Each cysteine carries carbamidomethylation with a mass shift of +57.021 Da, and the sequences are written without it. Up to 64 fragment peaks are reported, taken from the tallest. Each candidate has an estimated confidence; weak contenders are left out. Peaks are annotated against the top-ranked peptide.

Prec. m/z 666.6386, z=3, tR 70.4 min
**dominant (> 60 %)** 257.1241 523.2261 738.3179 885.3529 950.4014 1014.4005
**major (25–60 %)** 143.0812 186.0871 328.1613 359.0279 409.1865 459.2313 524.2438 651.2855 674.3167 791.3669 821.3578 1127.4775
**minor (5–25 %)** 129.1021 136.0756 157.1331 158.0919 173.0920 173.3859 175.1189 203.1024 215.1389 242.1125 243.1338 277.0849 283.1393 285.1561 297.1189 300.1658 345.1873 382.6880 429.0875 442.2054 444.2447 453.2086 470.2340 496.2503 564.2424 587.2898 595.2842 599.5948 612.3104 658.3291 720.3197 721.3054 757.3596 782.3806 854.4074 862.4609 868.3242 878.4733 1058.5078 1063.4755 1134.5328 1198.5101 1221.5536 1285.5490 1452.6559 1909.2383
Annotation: y1 (175.1189), y3 (409.1865), y4 (523.2261), y5 (651.2855), y6 (738.3179), y7 (885.3529), y8 (1014.4005), y9 (1127.4775), y9^2+ (564.2424), y10 (1198.5101), y11 (1285.5490), b2 (143.0812), b3 (257.1241), b4 (328.1613), b6 (442.2054), b8 (612.3104), y1-17 (158.0919), y3-64 (345.1873), y4-64 (459.2313), y5-64 (587.2898), y6-64 (674.3167), y7-64 (821.3578), y7-17 (868.3242), y8-64 (950.4014), y9-64 (1063.4755), y11-64 (1221.5536), b7-17 (524.2438), b8-17 (595.2842), b10-18 (782.3806), b11-17 (854.4074), a4 (300.1658), AT internal (173.0920), AN internal (186.0871), LE-28 internal (215.1389), LE internal (243.1338), EM[+15.9949] internal (277.0849), AGGV internal (285.1561)
Best match: AANAGGVATSALEM[+15.9949]SQNSM[+15.9949]R (99%)
PTMs: oxidation on M14 and oxidation on M19 | Theoretical neutral mass: 1996.8942 Da | Mass error: -0.1 ppm | Explained intensity: 70% | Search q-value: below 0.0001 | Precursor neutral mass: 1996.894 Da | Residues the ladder does not order: V7-A8, S18-M19

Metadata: The protease here was trypsin. MS/MS on Orbitrap Fusion, fragmentation by HCD.